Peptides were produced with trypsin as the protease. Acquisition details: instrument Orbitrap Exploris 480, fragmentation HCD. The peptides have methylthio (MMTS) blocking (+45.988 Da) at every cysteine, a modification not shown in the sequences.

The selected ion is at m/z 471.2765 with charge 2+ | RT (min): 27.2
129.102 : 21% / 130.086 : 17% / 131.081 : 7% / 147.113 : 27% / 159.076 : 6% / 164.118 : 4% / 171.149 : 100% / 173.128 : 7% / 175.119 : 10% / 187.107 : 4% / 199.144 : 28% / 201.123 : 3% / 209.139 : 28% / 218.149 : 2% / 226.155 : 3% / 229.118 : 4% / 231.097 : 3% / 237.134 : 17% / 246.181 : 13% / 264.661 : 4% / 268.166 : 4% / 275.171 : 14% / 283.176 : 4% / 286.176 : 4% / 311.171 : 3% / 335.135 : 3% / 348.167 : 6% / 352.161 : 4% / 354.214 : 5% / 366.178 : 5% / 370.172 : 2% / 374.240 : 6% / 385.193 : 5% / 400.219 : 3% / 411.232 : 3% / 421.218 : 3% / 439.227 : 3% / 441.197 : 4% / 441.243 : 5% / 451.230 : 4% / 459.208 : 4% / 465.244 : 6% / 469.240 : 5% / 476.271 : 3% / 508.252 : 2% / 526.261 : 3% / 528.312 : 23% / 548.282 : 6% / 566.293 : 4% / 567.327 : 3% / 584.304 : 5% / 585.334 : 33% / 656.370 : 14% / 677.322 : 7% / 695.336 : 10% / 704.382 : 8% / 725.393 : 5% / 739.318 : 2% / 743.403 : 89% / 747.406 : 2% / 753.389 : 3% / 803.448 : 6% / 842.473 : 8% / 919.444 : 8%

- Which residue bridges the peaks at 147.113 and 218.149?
  Taking the difference yields 71.036, in agreement with alanine (A), residue mass 71.037.

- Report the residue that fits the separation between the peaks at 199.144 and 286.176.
  The gap amounts to 87.032; the matching residue is serine (S) at residue mass 87.032.

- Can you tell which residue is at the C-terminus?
  Lysine, i.e. K.

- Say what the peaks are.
  147.113 -> y1 +K | 218.149 -> y2 +A | 275.171 -> y3 +G | 374.240 -> y4 +V | 528.312 -> y6 +PG | 264.661 -> y6++ | 585.334 -> y7 +G | 656.370 -> y8 +A | 743.403 -> y9 +S | 842.473 -> y10 +V | 199.144 -> b2 +VV | 286.176 -> b3 +S | 129.102 -> y1-H2O | 130.086 -> y1-NH3 | 201.123 -> y2-NH3 | 725.393 -> y9-H2O | 268.166 -> b3-H2O | 171.149 -> a2 | 131.081 -> int SA-CO | 159.076 -> int SA | 187.107 -> int VS | 311.171 -> int GPGV

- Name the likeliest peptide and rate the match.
    VVSAGPGVGAK 0.90

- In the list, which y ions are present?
  y1, y2, y3, y4, y6, y7, y8, y9 and y10.